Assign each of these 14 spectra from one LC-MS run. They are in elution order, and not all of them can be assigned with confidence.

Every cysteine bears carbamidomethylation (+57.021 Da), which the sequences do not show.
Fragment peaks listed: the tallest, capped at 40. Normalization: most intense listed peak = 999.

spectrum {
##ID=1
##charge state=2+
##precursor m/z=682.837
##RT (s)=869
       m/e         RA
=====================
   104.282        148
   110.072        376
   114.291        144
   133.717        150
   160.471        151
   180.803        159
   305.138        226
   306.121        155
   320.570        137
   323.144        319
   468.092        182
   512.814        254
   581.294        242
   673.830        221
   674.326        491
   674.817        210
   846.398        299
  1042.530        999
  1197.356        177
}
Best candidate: QGHPVTDNQNVR - 60%
Identified fragments: imm H at 110.072, b3-H2O at 305.138, b3-NH3 at 306.121, b3 at 323.144, y10-H2O++ at 581.294, precursor-H2O++ at 673.830, precursor-NH3++ at 674.326, y7 at 846.398, y9 at 1042.530

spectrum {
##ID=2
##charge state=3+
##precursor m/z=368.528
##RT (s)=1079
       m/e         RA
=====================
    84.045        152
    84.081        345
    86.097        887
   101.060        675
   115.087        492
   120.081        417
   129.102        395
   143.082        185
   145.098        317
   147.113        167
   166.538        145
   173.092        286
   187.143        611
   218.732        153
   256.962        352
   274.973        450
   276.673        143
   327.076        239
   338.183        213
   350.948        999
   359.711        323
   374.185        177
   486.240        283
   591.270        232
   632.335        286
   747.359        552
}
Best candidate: AATLDEAREK - 90%
Identified fragments: imm E-H2O at 84.045, imm K-NH3 at 84.081, imm L/I at 86.097, a2 at 115.087, y1-H2O at 129.102, b2 at 143.082, y1 at 147.113, y6++ at 374.185, y5 at 632.335, y6 at 747.359

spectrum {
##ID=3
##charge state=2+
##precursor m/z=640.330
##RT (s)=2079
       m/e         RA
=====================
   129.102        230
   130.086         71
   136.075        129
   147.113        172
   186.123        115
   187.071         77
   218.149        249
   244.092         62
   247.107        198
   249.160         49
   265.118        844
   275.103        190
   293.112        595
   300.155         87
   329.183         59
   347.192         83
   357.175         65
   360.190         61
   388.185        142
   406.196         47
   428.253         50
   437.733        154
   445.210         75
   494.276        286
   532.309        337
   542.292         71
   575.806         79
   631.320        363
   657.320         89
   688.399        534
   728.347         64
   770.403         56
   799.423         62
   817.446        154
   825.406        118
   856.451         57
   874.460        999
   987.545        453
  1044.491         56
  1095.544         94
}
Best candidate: EYLGEGVGKEAK - 99%
Identified fragments: y1-H2O at 129.102, y1-NH3 at 130.086, imm Y at 136.075, y1 at 147.113, int(GK) at 186.123, int(GE) at 187.071, y2 at 218.149, int(GEG) at 244.092, a2 at 265.118, b2-H2O at 275.103, b2 at 293.112, int(LGE) at 300.155, y3-H2O at 329.183, y3 at 347.192, int(LGEG) at 357.175, b3-H2O at 388.185, b3 at 406.196, y9++ at 437.733, b4-H2O at 445.210, y10++ at 494.276, y5 at 532.309, y11++ at 575.806, precursor-H2O++ at 631.320, y7 at 688.399, y8-H2O at 799.423, y8 at 817.446, y9-H2O at 856.451, y9 at 874.460, y10 at 987.545, b10-H2O at 1044.491

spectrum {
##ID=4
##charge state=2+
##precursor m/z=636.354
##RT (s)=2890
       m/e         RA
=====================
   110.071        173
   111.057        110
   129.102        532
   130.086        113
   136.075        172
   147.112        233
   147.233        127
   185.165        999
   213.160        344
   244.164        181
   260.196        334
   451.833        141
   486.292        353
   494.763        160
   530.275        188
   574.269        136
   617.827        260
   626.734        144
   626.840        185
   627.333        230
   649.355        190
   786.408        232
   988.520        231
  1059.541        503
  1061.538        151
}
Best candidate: VIATTHYPELK - 99%
Identified fragments: imm H at 110.071, y1-H2O at 129.102, y1-NH3 at 130.086, imm Y at 136.075, y1 at 147.112, a2 at 185.165, b2 at 213.160, y2 at 260.196, b5 at 486.292, y8++ at 494.763, y9++ at 530.275, y5 at 649.355, b7 at 786.408, y8 at 988.520, y9 at 1059.541

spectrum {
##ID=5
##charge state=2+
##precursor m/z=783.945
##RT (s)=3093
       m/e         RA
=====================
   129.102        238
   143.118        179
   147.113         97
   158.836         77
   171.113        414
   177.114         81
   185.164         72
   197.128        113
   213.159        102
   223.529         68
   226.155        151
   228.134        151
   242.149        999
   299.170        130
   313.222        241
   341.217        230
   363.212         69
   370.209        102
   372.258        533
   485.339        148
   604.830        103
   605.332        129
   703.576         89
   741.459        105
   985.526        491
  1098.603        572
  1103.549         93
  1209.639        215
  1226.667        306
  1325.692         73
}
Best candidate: VAAVQIEDQQLPKK - 99%
Identified fragments: y1-H2O at 129.102, a2 at 143.118, y1 at 147.113, b2 at 171.113, int(PK) at 226.155, int(VQ) at 228.134, b3 at 242.149, int(AVQ) at 299.170, a4 at 313.222, b4 at 341.217, int(QQL) at 370.209, y3 at 372.258, y4 at 485.339, y10-H2O++ at 604.830, y10-NH3++ at 605.332, y6 at 741.459, y8 at 985.526, y9 at 1098.603, y10-NH3 at 1209.639, y10 at 1226.667

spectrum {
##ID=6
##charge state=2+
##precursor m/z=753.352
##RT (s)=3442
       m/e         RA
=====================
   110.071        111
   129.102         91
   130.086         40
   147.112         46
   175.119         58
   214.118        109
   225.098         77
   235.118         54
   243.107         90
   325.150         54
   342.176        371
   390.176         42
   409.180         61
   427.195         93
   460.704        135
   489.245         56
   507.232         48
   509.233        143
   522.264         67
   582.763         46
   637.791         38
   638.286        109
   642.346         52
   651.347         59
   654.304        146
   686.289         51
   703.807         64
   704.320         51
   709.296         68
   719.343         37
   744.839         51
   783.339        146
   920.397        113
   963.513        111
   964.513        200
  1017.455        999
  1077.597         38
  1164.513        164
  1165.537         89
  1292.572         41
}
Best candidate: VNQFPHEFSGGMR - 99%
Identified fragments: imm H at 110.071, y1 at 175.119, b2 at 214.118, int(PH) at 235.118, int(NQ) at 243.107, b3-NH3 at 325.150, b3 at 342.176, int(NQF) at 390.176, y8++ at 460.704, b4 at 489.245, y5 at 507.232, y9++ at 509.233, y10++ at 582.763, y11-H2O++ at 637.791, y11-NH3++ at 638.286, y6 at 654.304, y12++ at 703.807, precursor-NH3++ at 744.839, y7 at 783.339, y8 at 920.397, y9 at 1017.455, y10 at 1164.513, y11 at 1292.572

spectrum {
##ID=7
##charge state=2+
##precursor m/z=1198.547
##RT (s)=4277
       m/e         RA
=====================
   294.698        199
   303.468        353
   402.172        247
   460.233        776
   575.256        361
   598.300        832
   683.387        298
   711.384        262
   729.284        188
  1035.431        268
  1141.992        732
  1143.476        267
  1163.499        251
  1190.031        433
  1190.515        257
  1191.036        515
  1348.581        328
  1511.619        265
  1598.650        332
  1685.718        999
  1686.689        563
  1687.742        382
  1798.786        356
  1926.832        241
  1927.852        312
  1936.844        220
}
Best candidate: IPVCGAISSYNAESEKDDMGPR - 90%
Identified fragments: y4 at 460.233, y5 at 575.256, b6 at 598.300, a7 at 683.387, b7 at 711.384, y19-NH3++ at 1035.431, y21++ at 1141.992, y10 at 1163.499, precursor-NH3++ at 1190.031, y12 at 1348.581, y13 at 1511.619, y14 at 1598.650, y15 at 1685.718, y16 at 1798.786, y18 at 1926.832, y18 M+1 at 1927.852, b18 at 1936.844

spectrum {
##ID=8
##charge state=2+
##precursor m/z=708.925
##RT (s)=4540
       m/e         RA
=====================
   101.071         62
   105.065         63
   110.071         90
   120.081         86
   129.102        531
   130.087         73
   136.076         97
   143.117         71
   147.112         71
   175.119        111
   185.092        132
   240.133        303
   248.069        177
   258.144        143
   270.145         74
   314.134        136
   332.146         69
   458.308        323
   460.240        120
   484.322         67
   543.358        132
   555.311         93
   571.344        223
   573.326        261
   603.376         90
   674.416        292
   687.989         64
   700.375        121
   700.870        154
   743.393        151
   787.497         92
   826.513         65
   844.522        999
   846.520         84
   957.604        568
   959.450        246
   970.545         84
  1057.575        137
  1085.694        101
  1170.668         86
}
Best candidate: TTEKIGIATITIR - 99%
Identified fragments: y1 at 175.119, b2-H2O at 185.092, int(EK-H2O) at 240.133, int(EK) at 258.144, b3-H2O at 314.134, b3 at 332.146, b4 at 460.240, y4-H2O at 484.322, y10++ at 543.358, b5-H2O at 555.311, b5 at 573.326, y5 at 603.376, y6 at 674.416, y7 at 787.497, y8-H2O at 826.513, y8 at 844.522, y9 at 957.604, y10 at 1085.694

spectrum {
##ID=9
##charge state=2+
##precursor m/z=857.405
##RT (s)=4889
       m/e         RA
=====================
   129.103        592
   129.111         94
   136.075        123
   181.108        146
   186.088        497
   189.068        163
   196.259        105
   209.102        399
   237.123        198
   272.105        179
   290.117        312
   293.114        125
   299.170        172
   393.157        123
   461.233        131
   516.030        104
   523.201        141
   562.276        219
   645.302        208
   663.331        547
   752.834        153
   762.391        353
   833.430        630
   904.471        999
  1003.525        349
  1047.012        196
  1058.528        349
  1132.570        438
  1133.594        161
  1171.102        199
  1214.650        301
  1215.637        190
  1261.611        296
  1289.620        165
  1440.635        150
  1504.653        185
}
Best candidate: GMTYEEVAAVTTENAK - 99%
Identified fragments: y1-H2O at 129.103, imm Y at 136.075, int(NA) at 186.088, b2 at 189.068, b3-H2O at 272.105, b3 at 290.117, y4 at 461.233, int(TYEE) at 523.201, y5 at 562.276, y6-H2O at 645.302, y6 at 663.331, y7 at 762.391, y8 at 833.430, y9 at 904.471, y10 at 1003.525, y11 at 1132.570, y12 at 1261.611

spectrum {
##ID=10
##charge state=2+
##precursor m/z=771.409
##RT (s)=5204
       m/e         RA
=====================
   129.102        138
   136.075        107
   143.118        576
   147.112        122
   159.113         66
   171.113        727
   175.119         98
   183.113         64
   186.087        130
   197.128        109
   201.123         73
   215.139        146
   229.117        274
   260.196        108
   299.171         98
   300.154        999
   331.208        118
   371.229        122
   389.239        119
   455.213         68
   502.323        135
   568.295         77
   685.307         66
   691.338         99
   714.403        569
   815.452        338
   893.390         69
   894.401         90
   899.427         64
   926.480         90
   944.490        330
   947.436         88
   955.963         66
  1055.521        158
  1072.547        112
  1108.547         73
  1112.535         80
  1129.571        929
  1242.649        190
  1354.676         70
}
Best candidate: AVEIGQETPDIELK - 99%
Identified fragments: y1-H2O at 129.102, a2 at 143.118, y1 at 147.112, b2 at 171.113, int(GQ) at 186.087, int(VE-CO) at 201.123, int(VE) at 229.117, y2 at 260.196, int(IGQ) at 299.171, b3 at 300.154, y3-H2O at 371.229, y3 at 389.239, int(PDIE) at 455.213, y4 at 502.323, int(PDIEL) at 568.295, y6 at 714.403, y7 at 815.452, y8-H2O at 926.480, y8 at 944.490, y9-NH3 at 1055.521, y9 at 1072.547, y10-NH3 at 1112.535, y10 at 1129.571, y11 at 1242.649, y12-NH3 at 1354.676

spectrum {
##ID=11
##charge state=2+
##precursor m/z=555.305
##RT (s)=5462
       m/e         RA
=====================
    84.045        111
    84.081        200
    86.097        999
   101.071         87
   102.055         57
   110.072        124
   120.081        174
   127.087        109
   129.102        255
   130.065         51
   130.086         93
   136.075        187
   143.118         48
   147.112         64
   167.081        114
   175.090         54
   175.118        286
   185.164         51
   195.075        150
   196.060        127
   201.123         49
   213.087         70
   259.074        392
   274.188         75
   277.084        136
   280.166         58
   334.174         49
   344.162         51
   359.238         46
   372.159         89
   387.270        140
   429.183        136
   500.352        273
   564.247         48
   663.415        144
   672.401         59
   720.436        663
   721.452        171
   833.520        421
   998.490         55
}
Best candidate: EM(ox)IGYLLVR - 99%
Identified fragments: imm E-H2O at 84.045, imm L/I at 86.097, a1 at 102.055, imm Y at 136.075, y1 at 175.118, b2-CH4SO at 213.087, b2-H2O at 259.074, y2 at 274.188, b2 at 277.084, int(IGY) at 334.174, b3-H2O at 372.159, y3 at 387.270, y4 at 500.352, y5 at 663.415, y6 at 720.436, y7 at 833.520

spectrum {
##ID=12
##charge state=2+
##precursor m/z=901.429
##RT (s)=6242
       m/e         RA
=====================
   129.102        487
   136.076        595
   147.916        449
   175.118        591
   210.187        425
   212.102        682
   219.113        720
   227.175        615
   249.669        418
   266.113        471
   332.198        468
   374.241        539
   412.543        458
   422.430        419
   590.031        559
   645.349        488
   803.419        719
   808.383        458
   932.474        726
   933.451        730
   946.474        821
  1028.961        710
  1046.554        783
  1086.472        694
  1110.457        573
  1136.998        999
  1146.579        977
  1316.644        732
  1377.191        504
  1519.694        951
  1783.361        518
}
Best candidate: NPADEETLESALEIDR - 99%
Identified fragments: y1 at 175.118, b2 at 212.102, b3-NH3 at 266.113, y5 at 645.349, y7 at 803.419, y8 at 932.474, b10 at 1086.472, y10 at 1146.579, y13 at 1519.694

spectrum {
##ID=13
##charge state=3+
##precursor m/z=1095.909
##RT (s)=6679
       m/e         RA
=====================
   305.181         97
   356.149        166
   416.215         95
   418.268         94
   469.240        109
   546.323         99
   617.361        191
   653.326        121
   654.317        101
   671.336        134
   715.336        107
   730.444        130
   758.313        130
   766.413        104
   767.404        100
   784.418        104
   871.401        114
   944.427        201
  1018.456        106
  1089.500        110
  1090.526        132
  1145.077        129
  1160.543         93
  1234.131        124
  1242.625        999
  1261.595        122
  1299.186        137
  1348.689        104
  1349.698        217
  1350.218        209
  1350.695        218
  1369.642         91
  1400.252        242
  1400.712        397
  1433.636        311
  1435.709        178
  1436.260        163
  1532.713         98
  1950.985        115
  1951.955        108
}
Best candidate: LSNTATTIPVSHISSNWKENMMLLAQLTGK - 90%
Identified fragments: y3 at 305.181, b4 at 416.215, y4 at 418.268, b5-H2O at 469.240, y5 at 546.323, y6 at 617.361, b7-H2O at 671.336, y7 at 730.444, b8-H2O at 784.418, y22-NH3++ at 1234.131, y22++ at 1242.625, y23++ at 1299.186, y12 at 1348.689, y24++ at 1349.698, y25++ at 1400.252, y17 at 1950.985

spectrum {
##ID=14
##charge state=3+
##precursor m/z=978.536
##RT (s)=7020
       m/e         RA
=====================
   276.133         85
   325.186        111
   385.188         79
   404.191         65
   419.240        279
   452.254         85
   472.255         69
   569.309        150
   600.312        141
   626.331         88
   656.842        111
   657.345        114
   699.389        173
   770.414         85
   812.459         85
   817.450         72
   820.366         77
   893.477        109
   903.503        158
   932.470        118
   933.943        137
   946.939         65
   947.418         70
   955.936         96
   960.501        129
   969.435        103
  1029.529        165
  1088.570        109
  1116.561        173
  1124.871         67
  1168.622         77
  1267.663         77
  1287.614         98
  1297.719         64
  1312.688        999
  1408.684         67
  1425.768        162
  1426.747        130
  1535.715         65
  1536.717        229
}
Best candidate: GALPTWLAPVQFQVIPVSPSVHLDYAK - 60%
Identified fragments: int(PVQ) at 325.186, int(PTW) at 385.188, int(QFQ) at 404.191, int(TWLA) at 472.255, int(PTWLA) at 569.309, int(PVQFQ) at 600.312, b6 at 626.331, y12++ at 656.842, y12++ M+1 at 657.345, y8 at 932.470, y9 at 1029.529, y10 at 1116.561, y12 at 1312.688, y13 at 1425.768

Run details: This one is from Bacillus atrophaeus ATCC 9372. Experimental condition: strain: ATCC 9372; material: spores; extract: SDS-PAGE single band, trypsin digest. The protein sample was treated with trypsin for digestion. Instrument = Q Exactive HF.